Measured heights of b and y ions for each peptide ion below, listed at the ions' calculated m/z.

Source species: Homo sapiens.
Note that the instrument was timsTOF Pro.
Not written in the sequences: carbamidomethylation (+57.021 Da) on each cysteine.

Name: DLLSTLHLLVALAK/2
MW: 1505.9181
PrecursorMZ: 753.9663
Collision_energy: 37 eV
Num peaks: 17
218.150 872 y_2
229.118 999 b_2
342.202 315 b_3
402.271 375 y_4
429.234 708 b_4
501.340 509 y_5
614.424 684 y_6
643.366 315 b_6
727.508 418 y_7
780.425 400 b_7
864.567 254 y_8
893.509 369 b_8
977.651 478 y_9
1006.593 551 b_9
1078.698 61 y_10
1165.730 145 y_11
1176.699 412 b_11

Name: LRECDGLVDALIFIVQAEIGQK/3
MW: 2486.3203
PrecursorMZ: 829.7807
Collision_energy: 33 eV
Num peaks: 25
275.171 390 y_2
332.193 532 y_3
445.277 564 y_4
493.287 532 y_9++
529.750 701 b_9++
559.266 128 b_4
565.269 380 b_10++
566.822 550 y_10++
574.320 555 y_5
621.811 435 b_11++
645.357 481 y_6
674.293 55 b_5
678.353 431 b_12++
751.887 999 b_13++
773.415 41 y_7
808.429 545 b_14++
844.398 234 b_7
872.484 412 y_8
921.993 238 b_16++
943.467 252 b_8
985.568 316 y_9
1058.494 545 b_9
1132.636 325 y_10
1242.615 147 b_11
1502.767 128 b_13

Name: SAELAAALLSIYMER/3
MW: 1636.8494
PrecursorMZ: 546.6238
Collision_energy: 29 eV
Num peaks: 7
435.202 654 y_3
543.277 367 b_6
598.265 999 y_4
614.314 309 b_7
711.349 419 y_5
798.381 507 y_6
1095.587 580 y_9

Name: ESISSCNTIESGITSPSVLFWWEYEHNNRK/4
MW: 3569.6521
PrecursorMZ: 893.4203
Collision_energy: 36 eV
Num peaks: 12
504.230 523 b_5
638.297 600 y_9++
664.261 505 b_6
797.401 232 y_6
879.351 500 b_8
910.947 65 y_13++
992.435 416 b_9
1002.989 999 y_15++
1046.505 399 y_16++
1097.029 256 y_17++
1225.598 583 y_20++
1265.531 309 b_12

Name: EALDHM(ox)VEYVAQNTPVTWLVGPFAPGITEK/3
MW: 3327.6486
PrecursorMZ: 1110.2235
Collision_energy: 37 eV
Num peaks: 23
377.203 288 y_3
637.790 552 b_11++
644.361 458 y_6
713.292 364 b_6
715.398 535 y_7
758.840 464 b_13++
809.364 599 b_14++
856.475 400 y_16++
957.949 458 b_17++
959.520 229 y_9
964.020 505 y_18++
1016.541 999 y_10
1050.988 118 b_18++
1063.568 394 y_20++
1107.530 758 b_19++
1113.102 53 y_21++
1115.609 488 y_11
1157.065 441 b_20++
1185.575 505 b_21++
1228.694 311 y_12
1307.636 646 b_23++
1402.631 347 b_12
1617.721 323 b_14